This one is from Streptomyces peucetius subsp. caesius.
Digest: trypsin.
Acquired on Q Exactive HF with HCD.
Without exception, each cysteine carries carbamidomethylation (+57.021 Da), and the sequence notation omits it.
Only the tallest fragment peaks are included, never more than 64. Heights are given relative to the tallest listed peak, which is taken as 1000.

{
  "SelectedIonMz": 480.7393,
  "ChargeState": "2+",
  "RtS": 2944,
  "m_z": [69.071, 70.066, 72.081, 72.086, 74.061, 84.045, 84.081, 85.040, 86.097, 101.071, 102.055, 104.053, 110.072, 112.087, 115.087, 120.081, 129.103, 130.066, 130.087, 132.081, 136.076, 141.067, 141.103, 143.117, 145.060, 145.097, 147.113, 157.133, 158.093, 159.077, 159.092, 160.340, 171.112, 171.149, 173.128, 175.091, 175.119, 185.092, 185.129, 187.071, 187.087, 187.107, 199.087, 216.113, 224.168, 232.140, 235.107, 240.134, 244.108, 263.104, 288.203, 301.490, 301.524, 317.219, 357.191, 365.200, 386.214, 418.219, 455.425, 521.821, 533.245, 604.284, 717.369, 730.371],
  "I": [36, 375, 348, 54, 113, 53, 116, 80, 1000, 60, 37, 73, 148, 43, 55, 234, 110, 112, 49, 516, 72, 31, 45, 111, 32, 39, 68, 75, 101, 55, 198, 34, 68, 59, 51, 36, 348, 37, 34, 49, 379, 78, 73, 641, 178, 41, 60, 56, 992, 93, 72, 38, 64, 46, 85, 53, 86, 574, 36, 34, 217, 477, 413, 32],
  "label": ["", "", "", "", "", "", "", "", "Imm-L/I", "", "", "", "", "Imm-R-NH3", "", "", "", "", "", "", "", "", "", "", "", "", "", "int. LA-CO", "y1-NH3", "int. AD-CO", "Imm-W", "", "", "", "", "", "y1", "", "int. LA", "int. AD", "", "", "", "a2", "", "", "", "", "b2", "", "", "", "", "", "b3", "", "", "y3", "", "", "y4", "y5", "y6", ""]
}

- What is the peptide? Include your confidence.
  {"GWLADGWR": "95%"}